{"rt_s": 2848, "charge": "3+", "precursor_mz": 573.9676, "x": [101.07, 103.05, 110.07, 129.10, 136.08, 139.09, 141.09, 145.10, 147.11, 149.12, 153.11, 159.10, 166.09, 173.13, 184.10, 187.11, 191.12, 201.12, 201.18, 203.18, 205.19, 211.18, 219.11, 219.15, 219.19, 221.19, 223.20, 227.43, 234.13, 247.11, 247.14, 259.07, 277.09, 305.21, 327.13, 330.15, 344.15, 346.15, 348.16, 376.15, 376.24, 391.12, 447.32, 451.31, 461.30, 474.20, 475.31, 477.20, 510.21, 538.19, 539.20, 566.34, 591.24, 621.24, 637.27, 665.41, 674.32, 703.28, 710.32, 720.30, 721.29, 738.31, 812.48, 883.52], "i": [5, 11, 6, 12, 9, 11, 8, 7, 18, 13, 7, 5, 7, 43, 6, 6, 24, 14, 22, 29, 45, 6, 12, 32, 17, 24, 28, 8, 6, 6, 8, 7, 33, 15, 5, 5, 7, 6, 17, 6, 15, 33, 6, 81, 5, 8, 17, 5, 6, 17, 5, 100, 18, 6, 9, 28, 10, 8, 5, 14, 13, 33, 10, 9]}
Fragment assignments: y1 at 451.31, y2 at 566.34, y3 at 665.41, y4 at 812.48, y5 at 883.52, b2 at 201.12, b3 at 348.16, b4 at 477.20, b5 at 591.24, b6 at 738.31, b3-H2O at 330.15, b6-CH4SO at 674.32, b6-H2O at 720.30, b6-NH3 at 721.29, a2 at 173.13, int(VM[+15.9949]E) at 376.15, int(M[+15.9949]EN) at 391.12, int(M[+15.9949]ENF) at 538.19
Call: TVM[+15.9949]ENFVAFVDK[+304.2054] (0.99)
Chemical formula: C71[13C]7H122N17[15N]O23S
Calculated mass: 1718.8856 Da
Mass error: -2.7 ppm
Share of listed intensity explained: 45%
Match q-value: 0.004
Precursor neutral mass: 1718.881 Da
Order not shown by the fragments: T1-V2

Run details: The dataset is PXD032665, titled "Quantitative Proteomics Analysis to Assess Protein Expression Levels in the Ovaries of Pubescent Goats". The sample was sourced from Capra hircus. Experimental condition: strain: Anhui white goat; material: ovary; itraq mix: prepubertal and pubertal ovaries. The peptides result from digestion with trypsin. Instrument = Q Exactive HF.